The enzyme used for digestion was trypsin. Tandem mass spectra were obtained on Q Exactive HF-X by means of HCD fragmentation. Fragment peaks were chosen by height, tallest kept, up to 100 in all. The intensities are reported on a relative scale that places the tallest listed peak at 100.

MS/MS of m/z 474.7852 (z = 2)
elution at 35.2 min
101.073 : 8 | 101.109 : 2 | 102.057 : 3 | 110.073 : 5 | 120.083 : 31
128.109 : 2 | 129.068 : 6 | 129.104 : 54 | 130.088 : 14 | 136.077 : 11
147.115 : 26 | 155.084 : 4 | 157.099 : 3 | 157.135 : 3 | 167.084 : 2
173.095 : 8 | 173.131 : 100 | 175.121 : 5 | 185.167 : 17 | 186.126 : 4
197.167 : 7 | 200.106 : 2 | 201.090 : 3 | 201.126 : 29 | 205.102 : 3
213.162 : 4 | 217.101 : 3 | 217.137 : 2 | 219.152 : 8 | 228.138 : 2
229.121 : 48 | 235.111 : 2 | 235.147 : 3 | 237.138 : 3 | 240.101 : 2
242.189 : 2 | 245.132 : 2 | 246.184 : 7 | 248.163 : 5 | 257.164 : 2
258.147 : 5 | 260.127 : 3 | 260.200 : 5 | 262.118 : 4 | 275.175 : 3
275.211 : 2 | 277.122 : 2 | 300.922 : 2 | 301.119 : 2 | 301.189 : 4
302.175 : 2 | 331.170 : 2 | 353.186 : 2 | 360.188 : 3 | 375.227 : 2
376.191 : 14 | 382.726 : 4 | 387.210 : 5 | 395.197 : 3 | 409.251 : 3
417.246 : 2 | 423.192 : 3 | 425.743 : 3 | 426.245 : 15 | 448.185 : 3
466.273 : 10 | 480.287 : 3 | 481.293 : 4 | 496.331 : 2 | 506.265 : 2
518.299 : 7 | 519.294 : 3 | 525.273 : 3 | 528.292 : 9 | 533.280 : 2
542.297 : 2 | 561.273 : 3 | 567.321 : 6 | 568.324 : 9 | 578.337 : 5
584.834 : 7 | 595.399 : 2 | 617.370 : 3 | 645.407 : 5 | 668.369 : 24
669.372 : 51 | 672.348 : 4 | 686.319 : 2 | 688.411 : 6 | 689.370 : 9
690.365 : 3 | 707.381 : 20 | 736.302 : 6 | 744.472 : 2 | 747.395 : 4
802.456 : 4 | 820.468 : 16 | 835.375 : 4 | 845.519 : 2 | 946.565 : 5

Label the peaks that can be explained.
y1 +K 147.12, y2 +L 260.20, y5 +GNF 578.34, y6 +E 707.38, y7 +I 820.47, b2 +KI 242.19, b5 +EGN 542.30, b6 +F 689.37, b7 +L 802.46, y1-H2O 129.10, y1-NH3 130.09, b5-NH3 525.27, b6-NH3 672.35, a1 101.11, p-NH3²⁺ 466.27, imm. E 102.06, imm. F 120.08

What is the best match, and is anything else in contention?
KIEGNFLK, 99%

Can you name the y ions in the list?
y1, y2, y5, y6 and y7.

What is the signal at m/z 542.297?
The peak at m/z 542.297 is the ion b5, which here means the first 5 residues (KIEGN), charge 1+.

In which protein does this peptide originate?
Bifunctional glycosyltransferase family 2 protein/CDP-glycerol:glycerophosphate glycerophosphotransferase (KII88_09650, A0AB35G1R0, Leuconostoc gelidum), residues 715 to 722; the same sequence is also encoded elsewhere (other genes: 1).